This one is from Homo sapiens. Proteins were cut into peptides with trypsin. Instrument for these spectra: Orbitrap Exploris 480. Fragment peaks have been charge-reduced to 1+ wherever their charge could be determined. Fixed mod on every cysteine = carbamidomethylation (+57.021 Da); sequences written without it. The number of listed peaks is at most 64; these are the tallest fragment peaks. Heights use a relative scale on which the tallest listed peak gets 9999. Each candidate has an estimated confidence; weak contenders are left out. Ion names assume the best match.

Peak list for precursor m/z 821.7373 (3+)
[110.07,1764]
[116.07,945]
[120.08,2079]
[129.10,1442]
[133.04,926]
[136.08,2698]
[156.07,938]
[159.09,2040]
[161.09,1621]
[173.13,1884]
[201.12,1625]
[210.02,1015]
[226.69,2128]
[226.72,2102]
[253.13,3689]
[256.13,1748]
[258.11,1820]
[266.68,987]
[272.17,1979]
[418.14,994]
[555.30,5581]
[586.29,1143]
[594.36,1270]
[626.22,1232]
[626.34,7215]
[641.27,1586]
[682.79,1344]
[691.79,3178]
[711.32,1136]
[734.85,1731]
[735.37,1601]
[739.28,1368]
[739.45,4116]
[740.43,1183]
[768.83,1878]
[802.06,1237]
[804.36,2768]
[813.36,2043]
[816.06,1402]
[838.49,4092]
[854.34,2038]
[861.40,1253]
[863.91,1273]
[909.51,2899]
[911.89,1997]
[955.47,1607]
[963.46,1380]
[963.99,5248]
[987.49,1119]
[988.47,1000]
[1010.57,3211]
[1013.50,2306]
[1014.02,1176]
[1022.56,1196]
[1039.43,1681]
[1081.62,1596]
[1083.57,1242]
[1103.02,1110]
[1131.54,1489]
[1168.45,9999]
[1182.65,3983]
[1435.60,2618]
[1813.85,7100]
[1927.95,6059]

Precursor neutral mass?
Result 2462.190 Da; calc: (m/z − 1.00728) × 3.

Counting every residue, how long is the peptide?
Peptide length = 23 residues.

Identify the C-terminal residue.
Arginine, written R.

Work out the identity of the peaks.
* 1168.45 = b11
* 626.34 = y5
* 555.30 = y4
* 838.49 = y7
* 1182.65 = y11
* 1010.57 = y9
* 691.79 = b13²⁺
* 909.51 = y8
* 804.36 = b16-H2O²⁺
* 1435.60 = b14-H2O
* 813.36 = b16²⁺
* 159.09 = Imm-W
* 854.34 = b8
* 272.17 = y2
* 768.83 = b15-H2O²⁺
* 258.11 = internal QE
* 110.07 = Imm-H
* 1039.43 = b10
* 1081.62 = y10
* 641.27 = b12²⁺
* 816.06 = prec-NH3³⁺
* 682.79 = b13-H2O²⁺
* 626.22 = b6

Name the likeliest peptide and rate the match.
HMDGGQIDGQEITATAVLAPWPR
How sure: 0.99